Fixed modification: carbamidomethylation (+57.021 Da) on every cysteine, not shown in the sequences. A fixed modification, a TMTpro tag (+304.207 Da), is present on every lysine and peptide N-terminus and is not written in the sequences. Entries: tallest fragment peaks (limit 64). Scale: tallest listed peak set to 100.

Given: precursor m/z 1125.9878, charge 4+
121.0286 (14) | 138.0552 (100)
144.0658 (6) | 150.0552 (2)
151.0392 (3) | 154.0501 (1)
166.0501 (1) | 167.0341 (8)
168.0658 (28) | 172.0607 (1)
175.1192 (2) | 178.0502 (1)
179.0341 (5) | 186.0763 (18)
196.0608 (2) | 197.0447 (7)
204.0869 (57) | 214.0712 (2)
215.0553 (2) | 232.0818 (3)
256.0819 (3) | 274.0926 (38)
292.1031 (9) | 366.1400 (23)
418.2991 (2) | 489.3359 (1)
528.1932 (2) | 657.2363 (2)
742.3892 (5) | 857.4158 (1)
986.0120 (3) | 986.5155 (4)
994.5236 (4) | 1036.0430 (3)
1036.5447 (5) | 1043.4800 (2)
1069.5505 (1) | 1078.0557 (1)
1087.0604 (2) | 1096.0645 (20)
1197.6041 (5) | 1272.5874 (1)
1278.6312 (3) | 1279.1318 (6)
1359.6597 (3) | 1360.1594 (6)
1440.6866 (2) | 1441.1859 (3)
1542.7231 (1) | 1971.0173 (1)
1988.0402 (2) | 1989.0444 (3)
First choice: LANLTQGEDQYYLR with an N-glycan of about 2513 Da, composition not settled
Posterior probability: 0.90
Also possible: -
Neutral mass: 4499.922 Da
Annotated peaks: y1 175.1192 | y5 742.3892 | y6 857.4158 | y8 1043.4800 | y10 1272.5874 | b1 418.2991 | b2 489.3359 | HexNAc fragment 138.0552 | HexNAc fragment 144.0658 | HexNAc-2H2O 168.0658 | HexNAc-H2O 186.0763 | HexNAc 204.0869 | NeuAc-H2O 274.0926 | NeuAc 292.1031 | HexHexNAc 366.1400 | Hex2HexNAc 528.1932 | HexHexNAcNeuAc 657.2363 | Y0^2 994.5236 | Y1^2 1096.0645 | Y2^2 1197.6041 | Y3^2 1278.6312 | Y4^2 1359.6597 | Y5^2 1440.6866 | Y0 1988.0402 | Y3^2 isotope 1279.1318 | Y4^2 isotope 1360.1594 | Y5^2 isotope 1441.1859 | Y0 isotope 1989.0444

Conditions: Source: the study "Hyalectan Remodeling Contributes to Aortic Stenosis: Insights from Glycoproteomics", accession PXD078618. Material from Homo sapiens was analysed. Sample details: material: aortic valve leaflet; extract: guanidine HCl extract, glycopeptide enriched (HILIC-Z); multiplexed groups: control valve, noncalcified and calcified regions of diseased valve, pooled reference. Digestion protease: trypsin. Instrument and fragmentation method: Orbitrap Ascend, HCD.